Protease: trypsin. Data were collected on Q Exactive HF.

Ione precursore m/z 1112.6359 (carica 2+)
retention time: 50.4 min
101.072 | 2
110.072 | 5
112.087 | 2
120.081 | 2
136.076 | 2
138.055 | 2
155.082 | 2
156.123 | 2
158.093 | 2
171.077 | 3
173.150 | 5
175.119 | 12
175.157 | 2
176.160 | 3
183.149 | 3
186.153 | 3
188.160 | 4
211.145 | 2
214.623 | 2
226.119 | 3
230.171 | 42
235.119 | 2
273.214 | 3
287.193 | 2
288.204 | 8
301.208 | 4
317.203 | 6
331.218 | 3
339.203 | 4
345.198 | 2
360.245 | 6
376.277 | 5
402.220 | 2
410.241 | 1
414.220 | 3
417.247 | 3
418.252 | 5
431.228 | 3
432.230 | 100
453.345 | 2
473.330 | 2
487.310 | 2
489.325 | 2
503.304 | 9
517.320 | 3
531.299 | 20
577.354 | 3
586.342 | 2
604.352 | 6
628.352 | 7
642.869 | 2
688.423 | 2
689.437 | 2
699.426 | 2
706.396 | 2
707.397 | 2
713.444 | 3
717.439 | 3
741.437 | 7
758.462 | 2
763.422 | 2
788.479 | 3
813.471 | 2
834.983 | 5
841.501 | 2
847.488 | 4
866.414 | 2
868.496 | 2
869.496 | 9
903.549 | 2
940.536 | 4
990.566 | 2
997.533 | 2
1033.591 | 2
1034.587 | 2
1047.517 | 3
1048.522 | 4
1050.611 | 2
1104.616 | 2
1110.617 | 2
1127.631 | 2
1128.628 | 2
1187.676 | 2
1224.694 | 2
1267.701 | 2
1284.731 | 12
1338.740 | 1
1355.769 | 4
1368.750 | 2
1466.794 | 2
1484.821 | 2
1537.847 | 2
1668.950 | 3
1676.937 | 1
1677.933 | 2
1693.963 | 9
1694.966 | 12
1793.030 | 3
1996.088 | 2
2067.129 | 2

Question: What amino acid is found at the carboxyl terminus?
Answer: That is arginine (R).

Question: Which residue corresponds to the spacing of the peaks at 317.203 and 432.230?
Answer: Delta = 115.027; match: aspartate (D) (residue mass 115.027).

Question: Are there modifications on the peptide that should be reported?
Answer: Yes, it bears a TMT 6/10/11-plex tag on the N-terminus and a TMT 6/10/11-plex tag on K11.

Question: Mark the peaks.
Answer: 175.12: y1+ +R; 288.20: y2+ +L; 417.25: y3+ +E; 903.55: y5+ +K[+229.1629]E; 1050.61: y6+ +F; 1187.68: y7+ +H; 1284.73: y8+ +P; 642.87: y8++; 1355.77: y9+ +A; 1693.96: y12+ +PIQ; 847.49: y12++; 1793.03: y13+ +V; 317.20: b1+ +[+229.1629]-S; 432.23: b2+ +D; 531.30: b3+ +V; 628.35: b4+ +P; 741.44: b5+ +I; 869.50: b6+ +Q; 940.54: b7+ +A; 158.09: y1-NH3+; 1033.59: y6-NH3+; 1267.70: y8-NH3+; 1338.74: y9-NH3+; 1466.79: y10-NH3+; 1676.94: y12-NH3+; 414.22: b2-H2O+; 503.30: a3+; 713.44: a5+; 841.50: a6+; 183.15: int PI-CO; 211.15: int PI; 235.12: int PH; 339.20: int PIQ; 410.24: int PIQA; 487.31: int K[+229.1629]E; 763.42: int FK[+229.1629]EE; 868.50: int PHFK[+229.1629]E; 997.53: int PHFK[+229.1629]EE; 101.07: Imm-Q; 110.07: Imm-H; 112.09: Imm-R-NH3; 120.08: Imm-F; 230.17: intact tag; 1034.59: y6-NH3+ 13C; 1677.93: y12-NH3+ 13C; 1694.97: y12+ 13C

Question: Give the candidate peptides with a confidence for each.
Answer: [+229.1629]-SDVPIQAPHFK[+229.1629]EELR
Confidence: confident, 99%
Alternative assignments: none

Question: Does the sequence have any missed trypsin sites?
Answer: Count: 1. Location: after K11.

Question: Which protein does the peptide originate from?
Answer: Titin (Ttn, A2ASS6), residues 32710 to 32724.

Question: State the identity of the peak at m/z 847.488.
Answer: m/z 847.488 is identified as y12++, representing the last 12 residues (PIQAPHFKEELR), charge 2+.

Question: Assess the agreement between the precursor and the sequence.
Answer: That is an error of +7.0 ppm, since the calculated m/z is 1112.6281.